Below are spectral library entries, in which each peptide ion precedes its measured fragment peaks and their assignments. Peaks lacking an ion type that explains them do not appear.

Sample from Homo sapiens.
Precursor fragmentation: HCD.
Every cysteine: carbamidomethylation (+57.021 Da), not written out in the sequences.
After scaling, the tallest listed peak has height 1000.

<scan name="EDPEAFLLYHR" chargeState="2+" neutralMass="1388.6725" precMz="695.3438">
<mass>102.055 110.071 120.081 136.076 158.092 175.119 199.108 201.087 217.082 227.066 227.102 245.076 298.140 312.177 324.119 342.129 445.210 453.159 460.260 475.240 524.201 573.309 588.323 689.285 701.410 848.478 919.516 1048.561 1145.612</mass>
<RelativeIntensity>300 81 78 212 54 310 315 151 145 171 794 184 547 222 84 67 77 209 55 454 72 963 586 64 667 871 1000 395 289</RelativeIntensity>
<ion>"a1" "imm H" "imm F" "imm Y" "y1-NH3" "y1" "internal PE-CO" "internal EA" "a2" "b2-H2O" "internal PE" "b2" "internal PEA" "y2" "b3-H2O" "b3" "internal PEAF" "b4-H2O" "y7++" "y3" "b5-H2O" "y9++" "y4" "b6" "y5" "y6" "y7" "y8" "y9"</ion>
</scan>
Chance of being right: 99%

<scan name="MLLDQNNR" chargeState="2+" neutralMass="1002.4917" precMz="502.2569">
<mass>175.120 199.182 217.139 227.177 229.120 245.134 272.137 289.163 358.218 380.195 386.182 403.208 471.226 513.256 514.240 531.268 629.268 646.296 742.353 759.380 872.466</mass>
<RelativeIntensity>33 38 794 21 20 275 17 22 24 35 19 58 24 19 49 335 31 571 48 1000 187</RelativeIntensity>
<ion>"y1" "internal LL-CO" "a2" "internal LL" "internal LD" "b2" "y2-NH3" "y2" "b3" "y6++" "y3-NH3" "y3" "internal LDQN" "y4-H2O" "y4-NH3" "y4" "y5-NH3" "y5" "y6-NH3" "y6" "y7"</ion>
</scan>
Chance of being right: 99%

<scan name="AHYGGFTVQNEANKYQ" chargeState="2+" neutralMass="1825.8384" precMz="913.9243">
<mass>136.075 147.077 181.109 209.104 243.145 244.093 310.140 372.167 429.187 438.238 486.211 552.280 605.284 623.319 633.278 716.316 734.327 750.845 752.354 815.383 832.382 833.393 840.892 849.373 866.401 878.408 904.920 905.412 961.453 977.430 994.458 1075.495 1093.529 1194.577 1204.542 1275.575 1389.622 1398.669 1438.658 1455.683 1517.717 1601.728 1618.755</mass>
<RelativeIntensity>68 63 175 1000 103 49 131 412 67 126 75 105 85 78 152 87 116 50 49 128 80 163 118 47 93 68 50 103 163 83 97 86 79 90 139 164 164 63 58 265 52 82 308</RelativeIntensity>
<ion>"imm Y" "y1" "a2" "b2" "internal NK" "internal NE" "y2" "b3" "b4" "y3" "b5" "y4" "a6" "y5" "b6" "b7-H2O" "b7" "b14-NH3++" "y6" "b8-H2O" "b15-NH3++" "b8" "b15++" "y7-NH3" "y7" "y15++" "p-H2O++" "p-NH3++" "b9" "y8-NH3" "y8" "b10" "y9" "y10" "b11" "b12" "b13" "y12" "y13-NH3" "y13" "b14" "y14-NH3" "y14"</ion>
</scan>
Chance of being right: 99%

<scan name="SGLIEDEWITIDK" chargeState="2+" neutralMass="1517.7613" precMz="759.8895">
<mass>129.102 147.113 159.092 187.144 199.180 215.138 227.174 243.134 245.077 258.145 262.139 375.223 431.153 476.272 589.360 775.433 904.471 1019.508 1148.552 1261.620</mass>
<RelativeIntensity>176 246 438 68 88 156 63 90 59 1000 245 174 84 473 80 96 74 326 617 277</RelativeIntensity>
<ion>"y1-H2O" "y1" "imm W" "internal IT-CO" "internal LI-CO" "internal IT" "internal LI" "internal IE" "internal ED" "b3" "y2" "y3" "internal DEW" "y4" "y5" "y6" "y7" "y8" "y9" "y10"</ion>
</scan>
Chance of being right: 99%